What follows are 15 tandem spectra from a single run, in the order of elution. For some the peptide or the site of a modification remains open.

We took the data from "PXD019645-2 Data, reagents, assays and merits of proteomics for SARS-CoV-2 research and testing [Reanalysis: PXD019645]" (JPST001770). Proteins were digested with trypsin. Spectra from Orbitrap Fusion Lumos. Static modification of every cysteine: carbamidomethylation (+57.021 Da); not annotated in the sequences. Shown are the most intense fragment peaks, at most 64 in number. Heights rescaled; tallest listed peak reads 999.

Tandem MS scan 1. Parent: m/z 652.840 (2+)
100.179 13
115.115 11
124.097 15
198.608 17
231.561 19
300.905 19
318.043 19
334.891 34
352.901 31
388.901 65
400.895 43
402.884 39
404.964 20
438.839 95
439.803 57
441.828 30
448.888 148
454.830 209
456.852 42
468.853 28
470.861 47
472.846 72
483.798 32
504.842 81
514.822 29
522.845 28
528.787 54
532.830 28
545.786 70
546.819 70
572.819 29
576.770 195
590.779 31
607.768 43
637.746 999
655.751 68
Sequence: no confident match
Neutral mass: 1303.665 Da

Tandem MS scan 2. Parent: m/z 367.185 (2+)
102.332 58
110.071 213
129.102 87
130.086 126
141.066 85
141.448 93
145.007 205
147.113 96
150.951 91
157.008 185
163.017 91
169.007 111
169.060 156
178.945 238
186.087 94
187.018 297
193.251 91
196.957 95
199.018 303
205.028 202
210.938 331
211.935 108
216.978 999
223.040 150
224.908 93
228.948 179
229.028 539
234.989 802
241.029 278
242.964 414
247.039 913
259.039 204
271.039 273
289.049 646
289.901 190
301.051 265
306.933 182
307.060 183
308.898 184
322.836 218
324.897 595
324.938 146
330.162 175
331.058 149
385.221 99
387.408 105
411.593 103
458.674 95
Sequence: unassigned
Neutral mass: 732.355 Da

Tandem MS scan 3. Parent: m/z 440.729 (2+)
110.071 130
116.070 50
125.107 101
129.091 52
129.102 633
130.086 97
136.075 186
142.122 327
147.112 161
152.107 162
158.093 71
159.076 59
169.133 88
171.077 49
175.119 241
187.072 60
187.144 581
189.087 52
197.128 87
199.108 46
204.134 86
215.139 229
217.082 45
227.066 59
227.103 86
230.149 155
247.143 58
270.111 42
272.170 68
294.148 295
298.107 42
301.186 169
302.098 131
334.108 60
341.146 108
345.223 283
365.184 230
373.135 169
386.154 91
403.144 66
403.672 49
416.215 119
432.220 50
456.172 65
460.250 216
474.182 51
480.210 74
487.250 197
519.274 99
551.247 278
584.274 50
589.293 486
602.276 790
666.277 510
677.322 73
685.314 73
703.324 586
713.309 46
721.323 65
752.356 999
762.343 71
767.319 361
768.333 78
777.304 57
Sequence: KYEDAVR, 0.95
Modifications: none
Neutral mass: 879.443 Da
Fragment ions: {"y1 +R": 175.119, "y3 +AV": 345.223, "y4 +D": 460.250, "y5 +E": 589.293, "y6 +Y": 752.356, "y1-NH3": 158.093, "parent-NH3²⁺": 432.220, "Imm-Y": 136.075}

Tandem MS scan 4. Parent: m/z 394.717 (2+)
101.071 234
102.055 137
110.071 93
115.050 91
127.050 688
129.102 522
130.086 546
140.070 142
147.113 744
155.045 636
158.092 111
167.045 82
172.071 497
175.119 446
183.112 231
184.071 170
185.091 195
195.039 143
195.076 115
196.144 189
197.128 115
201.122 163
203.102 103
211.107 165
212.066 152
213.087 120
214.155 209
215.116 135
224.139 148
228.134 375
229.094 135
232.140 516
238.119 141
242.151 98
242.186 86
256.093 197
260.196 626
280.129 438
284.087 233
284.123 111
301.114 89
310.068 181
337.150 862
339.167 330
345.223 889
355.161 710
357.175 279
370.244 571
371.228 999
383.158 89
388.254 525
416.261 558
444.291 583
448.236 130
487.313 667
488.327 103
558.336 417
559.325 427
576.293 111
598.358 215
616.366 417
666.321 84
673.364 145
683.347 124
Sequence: not identified
Neutral mass: 787.419 Da

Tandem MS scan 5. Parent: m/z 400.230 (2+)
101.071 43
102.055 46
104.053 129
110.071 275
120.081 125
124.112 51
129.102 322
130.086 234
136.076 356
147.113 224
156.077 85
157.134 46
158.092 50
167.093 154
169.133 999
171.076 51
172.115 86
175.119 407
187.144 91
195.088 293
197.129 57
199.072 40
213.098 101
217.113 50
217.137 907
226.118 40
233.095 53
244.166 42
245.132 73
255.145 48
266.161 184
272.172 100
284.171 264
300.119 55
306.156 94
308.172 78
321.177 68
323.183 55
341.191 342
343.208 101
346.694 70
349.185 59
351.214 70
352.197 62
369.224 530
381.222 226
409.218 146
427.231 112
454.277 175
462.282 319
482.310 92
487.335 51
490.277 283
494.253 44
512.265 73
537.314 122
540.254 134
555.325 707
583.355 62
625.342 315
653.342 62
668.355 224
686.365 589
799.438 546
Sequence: IMTLGHK, 0.98
Modifications: none
Neutral mass: 798.445 Da
Fragment ions: {"y1 +K": 147.113, "y2 +H": 284.171, "y3 +G": 341.191, "y4 +L": 454.277, "y5 +T": 555.325, "y6 +M": 686.365, "b2 +IM": 245.132, "b6": 653.342, "y1-H2O": 129.102, "y1-NH3": 130.086, "y2-H2O": 266.161, "y3-H2O": 323.183, "y5-H2O": 537.314, "y6-H2O": 668.355, "a2": 217.137, "int LGH": 308.172, "int TLGH": 409.218, "Imm-M": 104.053, "Imm-H": 110.071}

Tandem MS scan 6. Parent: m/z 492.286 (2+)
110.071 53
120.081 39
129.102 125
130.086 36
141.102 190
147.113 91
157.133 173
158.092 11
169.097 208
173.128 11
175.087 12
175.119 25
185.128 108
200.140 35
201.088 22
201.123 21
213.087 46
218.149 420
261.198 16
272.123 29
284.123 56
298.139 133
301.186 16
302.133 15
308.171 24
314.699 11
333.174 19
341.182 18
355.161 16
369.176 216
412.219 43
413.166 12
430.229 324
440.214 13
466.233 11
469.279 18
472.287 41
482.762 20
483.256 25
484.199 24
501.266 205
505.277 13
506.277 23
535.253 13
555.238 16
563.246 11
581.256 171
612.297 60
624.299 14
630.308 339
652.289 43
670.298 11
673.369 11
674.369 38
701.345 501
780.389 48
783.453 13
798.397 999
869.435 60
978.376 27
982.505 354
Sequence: VTWKPAPGK, 0.30
Neutral mass: 982.557 Da
Fragment ions: {"y1 +K": 147.113, "y3 +PG": 301.186, "y5 +PA": 469.279, "y7 +WK": 783.453, "b2 +VT": 201.123, "y1-H2O": 129.102, "y1-NH3": 130.086, "a2": 173.128}

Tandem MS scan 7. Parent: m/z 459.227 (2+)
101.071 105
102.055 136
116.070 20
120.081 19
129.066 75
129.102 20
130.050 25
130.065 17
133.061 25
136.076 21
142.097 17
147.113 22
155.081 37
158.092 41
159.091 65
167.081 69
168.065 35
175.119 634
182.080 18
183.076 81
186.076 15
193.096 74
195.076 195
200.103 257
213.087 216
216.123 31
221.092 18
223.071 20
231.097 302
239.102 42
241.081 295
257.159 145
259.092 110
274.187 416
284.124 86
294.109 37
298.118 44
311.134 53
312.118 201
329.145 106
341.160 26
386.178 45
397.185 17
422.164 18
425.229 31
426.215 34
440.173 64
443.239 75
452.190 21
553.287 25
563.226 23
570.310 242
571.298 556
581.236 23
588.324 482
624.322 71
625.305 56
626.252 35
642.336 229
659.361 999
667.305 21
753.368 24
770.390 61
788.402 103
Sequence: EEAQWVR, 0.85
Modifications: none
Neutral mass: 916.439 Da
Fragment ions: {"y1 +R": 175.119, "y2 +V": 274.187, "y4 +QW": 588.324, "y5 +A": 659.361, "y6 +E": 788.402, "b2 +EE": 259.092, "y1-NH3": 158.092, "y2-NH3": 257.159, "y3-NH3": 443.239, "y4-H2O": 570.310, "y4-NH3": 571.298, "y5-NH3": 642.336, "y6-H2O": 770.390, "b2-H2O": 241.081, "b3-H2O": 312.118, "b4-H2O": 440.173, "b5-H2O": 626.252, "a1": 102.055, "a2": 231.097, "int AQ": 200.103, "int EAQ-H2O": 311.134, "int EAQ": 329.145, "int AQW": 386.178, "Imm-Q": 101.071, "Imm-W": 159.091}

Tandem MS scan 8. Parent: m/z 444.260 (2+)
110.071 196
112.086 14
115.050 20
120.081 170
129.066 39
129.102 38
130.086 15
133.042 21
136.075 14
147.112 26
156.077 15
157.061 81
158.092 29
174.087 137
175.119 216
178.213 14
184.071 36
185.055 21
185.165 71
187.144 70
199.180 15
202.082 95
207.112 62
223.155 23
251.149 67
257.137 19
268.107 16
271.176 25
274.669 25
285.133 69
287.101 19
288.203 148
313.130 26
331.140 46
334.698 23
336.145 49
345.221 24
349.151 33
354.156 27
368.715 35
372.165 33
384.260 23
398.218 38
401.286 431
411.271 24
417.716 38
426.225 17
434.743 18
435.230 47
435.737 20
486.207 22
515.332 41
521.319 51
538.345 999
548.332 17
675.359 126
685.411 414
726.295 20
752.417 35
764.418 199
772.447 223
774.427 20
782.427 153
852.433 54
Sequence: unassigned
Neutral mass: 886.505 Da

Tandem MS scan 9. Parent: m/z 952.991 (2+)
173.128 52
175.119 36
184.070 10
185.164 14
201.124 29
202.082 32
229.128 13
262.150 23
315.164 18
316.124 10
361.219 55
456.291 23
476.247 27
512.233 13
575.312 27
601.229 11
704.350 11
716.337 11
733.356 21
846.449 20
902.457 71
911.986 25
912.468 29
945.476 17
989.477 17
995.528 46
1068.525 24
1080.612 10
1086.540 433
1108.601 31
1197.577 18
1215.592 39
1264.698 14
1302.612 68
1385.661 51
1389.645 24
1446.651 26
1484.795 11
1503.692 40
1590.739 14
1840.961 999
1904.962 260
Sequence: none found
Neutral mass: 1903.967 Da
Several fragments fit a peptide of similar m/z: TVNSGGSSEPSPTEVDVSR/2 at m/z 952.94, with y1 175.119, b2 201.124, y2 262.150, b3 315.164, y3 361.219, y4 476.247, y5 575.312, y8 902.457, y10 1086.540, y11 1215.592, y12 1302.612, y13 1389.645, y15 1503.692

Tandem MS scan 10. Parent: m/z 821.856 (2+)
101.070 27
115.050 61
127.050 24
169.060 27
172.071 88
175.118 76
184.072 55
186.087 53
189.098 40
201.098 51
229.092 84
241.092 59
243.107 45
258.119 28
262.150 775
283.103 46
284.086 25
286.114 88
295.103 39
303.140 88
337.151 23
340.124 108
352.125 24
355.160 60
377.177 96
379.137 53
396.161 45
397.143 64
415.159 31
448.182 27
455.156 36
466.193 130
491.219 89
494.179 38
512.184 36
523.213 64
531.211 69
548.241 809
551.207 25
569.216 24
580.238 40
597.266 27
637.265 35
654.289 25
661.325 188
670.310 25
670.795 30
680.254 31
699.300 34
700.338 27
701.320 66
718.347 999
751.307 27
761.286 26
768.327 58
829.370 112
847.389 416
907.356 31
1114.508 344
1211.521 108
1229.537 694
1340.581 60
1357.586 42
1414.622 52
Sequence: unknown
Neutral mass: 1641.697 Da

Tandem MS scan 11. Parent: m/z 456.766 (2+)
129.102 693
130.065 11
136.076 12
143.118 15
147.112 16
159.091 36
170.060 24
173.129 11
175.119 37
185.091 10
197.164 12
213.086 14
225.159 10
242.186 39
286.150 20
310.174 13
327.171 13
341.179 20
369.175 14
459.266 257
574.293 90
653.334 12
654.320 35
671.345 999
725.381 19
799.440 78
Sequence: none found
Neutral mass: 911.517 Da

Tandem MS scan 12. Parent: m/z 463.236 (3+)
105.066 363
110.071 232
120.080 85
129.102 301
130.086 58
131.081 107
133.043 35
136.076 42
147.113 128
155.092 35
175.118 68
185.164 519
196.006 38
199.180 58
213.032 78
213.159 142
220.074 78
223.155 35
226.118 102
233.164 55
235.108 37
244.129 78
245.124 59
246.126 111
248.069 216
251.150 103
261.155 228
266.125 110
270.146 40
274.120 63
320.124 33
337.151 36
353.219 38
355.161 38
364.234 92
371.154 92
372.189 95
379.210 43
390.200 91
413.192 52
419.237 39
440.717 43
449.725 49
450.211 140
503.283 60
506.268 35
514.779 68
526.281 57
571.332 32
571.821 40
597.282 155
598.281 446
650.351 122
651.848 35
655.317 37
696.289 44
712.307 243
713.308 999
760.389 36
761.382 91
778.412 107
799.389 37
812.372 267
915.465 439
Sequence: unidentified
Neutral mass: 1386.686 Da

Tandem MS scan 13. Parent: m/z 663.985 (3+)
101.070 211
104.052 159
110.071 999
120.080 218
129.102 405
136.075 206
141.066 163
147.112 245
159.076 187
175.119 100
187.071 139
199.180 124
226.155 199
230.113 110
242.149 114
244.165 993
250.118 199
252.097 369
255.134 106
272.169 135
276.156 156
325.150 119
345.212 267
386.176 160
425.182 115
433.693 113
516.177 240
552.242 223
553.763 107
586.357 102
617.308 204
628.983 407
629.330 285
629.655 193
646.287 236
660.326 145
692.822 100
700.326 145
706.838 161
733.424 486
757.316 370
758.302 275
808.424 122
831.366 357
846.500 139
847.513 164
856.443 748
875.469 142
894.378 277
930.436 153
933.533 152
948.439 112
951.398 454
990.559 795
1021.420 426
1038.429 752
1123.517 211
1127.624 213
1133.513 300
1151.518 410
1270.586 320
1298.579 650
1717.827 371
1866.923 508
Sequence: no peptide assigned
Neutral mass: 1988.933 Da

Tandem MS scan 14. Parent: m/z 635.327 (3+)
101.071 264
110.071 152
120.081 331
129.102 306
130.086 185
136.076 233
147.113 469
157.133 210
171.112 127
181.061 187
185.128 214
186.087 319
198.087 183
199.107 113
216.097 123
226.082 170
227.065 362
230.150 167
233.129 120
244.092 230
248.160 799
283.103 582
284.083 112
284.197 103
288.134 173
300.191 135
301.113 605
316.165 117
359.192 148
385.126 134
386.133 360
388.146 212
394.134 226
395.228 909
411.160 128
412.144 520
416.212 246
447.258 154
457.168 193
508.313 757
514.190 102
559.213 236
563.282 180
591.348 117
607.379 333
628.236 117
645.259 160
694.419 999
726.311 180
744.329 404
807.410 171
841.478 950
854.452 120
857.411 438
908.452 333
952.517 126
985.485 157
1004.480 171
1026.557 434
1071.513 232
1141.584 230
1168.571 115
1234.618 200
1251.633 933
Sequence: unassigned
Neutral mass: 1902.959 Da

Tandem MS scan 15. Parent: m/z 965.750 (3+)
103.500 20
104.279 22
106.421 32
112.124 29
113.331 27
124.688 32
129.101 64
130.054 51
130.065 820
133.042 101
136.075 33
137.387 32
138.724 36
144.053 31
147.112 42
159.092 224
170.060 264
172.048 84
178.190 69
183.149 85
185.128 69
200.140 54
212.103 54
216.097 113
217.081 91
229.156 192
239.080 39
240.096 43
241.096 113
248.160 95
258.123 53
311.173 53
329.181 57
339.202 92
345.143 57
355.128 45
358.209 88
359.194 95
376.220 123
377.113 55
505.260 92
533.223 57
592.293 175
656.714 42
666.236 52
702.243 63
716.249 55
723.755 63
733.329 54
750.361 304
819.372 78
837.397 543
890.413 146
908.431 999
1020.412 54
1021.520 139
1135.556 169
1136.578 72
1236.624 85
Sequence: no reliable match
Neutral mass: 2894.228 Da